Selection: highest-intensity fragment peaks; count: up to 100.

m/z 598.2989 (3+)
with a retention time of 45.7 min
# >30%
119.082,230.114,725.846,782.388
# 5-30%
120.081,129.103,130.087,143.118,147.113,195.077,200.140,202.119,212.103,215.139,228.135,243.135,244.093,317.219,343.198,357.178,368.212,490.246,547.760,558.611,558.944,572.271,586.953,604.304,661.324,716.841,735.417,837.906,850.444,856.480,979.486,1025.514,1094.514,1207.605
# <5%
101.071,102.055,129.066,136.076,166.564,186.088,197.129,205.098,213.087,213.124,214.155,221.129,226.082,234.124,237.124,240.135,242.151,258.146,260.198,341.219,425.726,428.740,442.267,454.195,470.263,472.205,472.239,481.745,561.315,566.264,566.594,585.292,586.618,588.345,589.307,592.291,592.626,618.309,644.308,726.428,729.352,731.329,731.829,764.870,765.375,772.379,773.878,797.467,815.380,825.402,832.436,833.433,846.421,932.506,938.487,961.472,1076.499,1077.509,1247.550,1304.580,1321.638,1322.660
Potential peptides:
1) TQIENIDEDFRDGLK [near certain, 99%]
Mass error: +6.1 ppm
Matched intensity: 70%
Bonds covered: 13 of 14
From protein: Alpha-actinin-4 (ACTN4, O43707)
Position in protein: 69-83
Species: Homo sapiens
Neutral mass: 1791.875 Da
Peak labels:
782.39: y13++
230.11: b2
725.85: y12++
661.32: y11++
1094.51: y9
716.84: y12-H2O++
837.91: y14-NH3++
147.11: y1
357.18: internal IEN
228.14: internal NI
368.21: y6++
317.22: y3
244.09: internal EN
547.76: y9++
490.25: y8++
735.42: y6
212.10: b2-H2O
120.08: immonium F
979.49: y8
243.14: internal IE
604.30: y10++
202.12: a2
200.14: internal NI-CO
215.14: internal IE-CO
343.20: b3
129.10: y1-H2O
850.44: y7
130.09: y1-NH3
1207.61: y10
1321.64: y11
101.07: immonium Q
773.88: y13-NH3++
592.63: prec-NH3+++
846.42: y14++
470.26: internal IENI
242.15: internal QI
1077.51: y9-H2O 13C
832.44: y7-H2O
102.06: immonium E
260.20: y2
1076.50: y9-H2O
226.08: internal EN-H2O
592.29: prec-H2O+++
961.47: y8-H2O
425.73: y7++
472.24: b4
472.21: internal ENID
588.35: y5
214.16: internal QI-CO
213.09: b2-NH3
815.38: b14-NH3++

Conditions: Biological source: Homo sapiens. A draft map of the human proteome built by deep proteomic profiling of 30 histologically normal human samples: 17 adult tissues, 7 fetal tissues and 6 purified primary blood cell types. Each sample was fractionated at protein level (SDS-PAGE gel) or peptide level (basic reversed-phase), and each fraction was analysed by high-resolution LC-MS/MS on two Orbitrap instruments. Sample conditions: clinical group: histologically normal; time: adult; material: kidney; extract: basic reversed-phase peptide fractionation; method: basic reversed-phase fractionation, LTQ Orbitrap Velos; fraction: 21. Acquired with HCD fragmentation.